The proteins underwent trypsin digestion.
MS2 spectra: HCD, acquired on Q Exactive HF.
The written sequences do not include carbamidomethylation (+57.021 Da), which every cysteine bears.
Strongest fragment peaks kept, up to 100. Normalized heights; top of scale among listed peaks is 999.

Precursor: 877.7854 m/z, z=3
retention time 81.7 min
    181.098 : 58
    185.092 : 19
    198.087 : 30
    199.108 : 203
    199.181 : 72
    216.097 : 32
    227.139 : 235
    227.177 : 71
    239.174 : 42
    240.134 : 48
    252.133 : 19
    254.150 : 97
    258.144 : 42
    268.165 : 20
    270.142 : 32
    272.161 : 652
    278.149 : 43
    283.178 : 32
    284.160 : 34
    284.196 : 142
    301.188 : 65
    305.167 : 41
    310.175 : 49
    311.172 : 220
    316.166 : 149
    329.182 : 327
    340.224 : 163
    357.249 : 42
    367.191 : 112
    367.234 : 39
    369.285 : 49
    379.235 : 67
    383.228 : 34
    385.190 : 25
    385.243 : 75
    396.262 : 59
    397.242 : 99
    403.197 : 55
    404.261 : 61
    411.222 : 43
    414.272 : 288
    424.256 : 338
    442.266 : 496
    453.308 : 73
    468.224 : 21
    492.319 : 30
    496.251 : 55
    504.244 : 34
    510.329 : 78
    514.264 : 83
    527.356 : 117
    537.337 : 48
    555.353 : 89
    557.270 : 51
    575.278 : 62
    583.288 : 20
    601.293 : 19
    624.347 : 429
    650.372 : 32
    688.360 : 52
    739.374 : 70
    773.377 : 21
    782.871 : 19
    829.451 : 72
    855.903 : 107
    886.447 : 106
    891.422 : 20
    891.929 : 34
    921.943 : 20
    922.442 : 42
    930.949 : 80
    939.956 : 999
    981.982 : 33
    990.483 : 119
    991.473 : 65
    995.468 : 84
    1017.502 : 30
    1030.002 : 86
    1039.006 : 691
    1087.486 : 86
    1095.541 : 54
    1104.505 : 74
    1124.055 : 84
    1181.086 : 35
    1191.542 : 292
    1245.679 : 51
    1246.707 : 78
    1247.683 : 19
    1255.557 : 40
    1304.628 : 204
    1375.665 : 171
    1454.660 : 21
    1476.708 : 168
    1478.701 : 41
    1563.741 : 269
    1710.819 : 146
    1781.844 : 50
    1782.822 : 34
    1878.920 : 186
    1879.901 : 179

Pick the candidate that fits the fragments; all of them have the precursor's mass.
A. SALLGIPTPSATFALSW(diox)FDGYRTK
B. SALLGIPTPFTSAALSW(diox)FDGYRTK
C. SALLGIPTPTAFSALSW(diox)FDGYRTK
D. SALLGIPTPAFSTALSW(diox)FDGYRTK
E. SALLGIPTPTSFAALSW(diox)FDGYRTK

D
The b and y ions that match come to 20 for A, 20 for B, 20 for C, 24 for D and 20 for E.

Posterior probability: 90%
What each peak is: 404.261 [y3+], 624.347 [y5+], 739.374 [y6+], 886.447 [y7+], 1104.505 [y8+], 1191.542 [y9+], 1304.628 [y10+], 1375.665 [y11+], 1476.708 [y12+], 1563.741 [y13+], 1710.819 [y14+], 855.903 [y14++], 1781.844 [y15+], 891.422 [y15++], 1878.920 [y16+], 939.956 [y16++], 990.483 [y17++], 1039.006 [y18++], 1095.541 [y19++], 1124.055 [y20++], 272.161 [b3+], 385.243 [b4+], 442.266 [b5+], 555.353 [b6+], 1087.486 [y8-NH3+], 773.377 [y13-H2O++], 930.949 [y16-H2O++], 1030.002 [y18-H2O++], 254.150 [b3-H2O+], 367.234 [b4-H2O+], 424.256 [b5-H2O+], 537.337 [b6-H2O+], 357.249 [a4+], 414.272 [a5+], 527.356 [a6+], 181.098 [internal PT-H2O], 199.108 [internal PT], 199.181 [internal LL-CO], 227.177 [internal LL], 252.133 [internal TPA-H2O], 268.165 [internal GIP], 270.142 [internal TPA], 284.196 [internal LLG], 316.166 [internal PAF], 403.197 [internal PAFS], 504.244 [internal PAFST], 514.264 [internal PTPAF], 891.929 [y15++ isotope]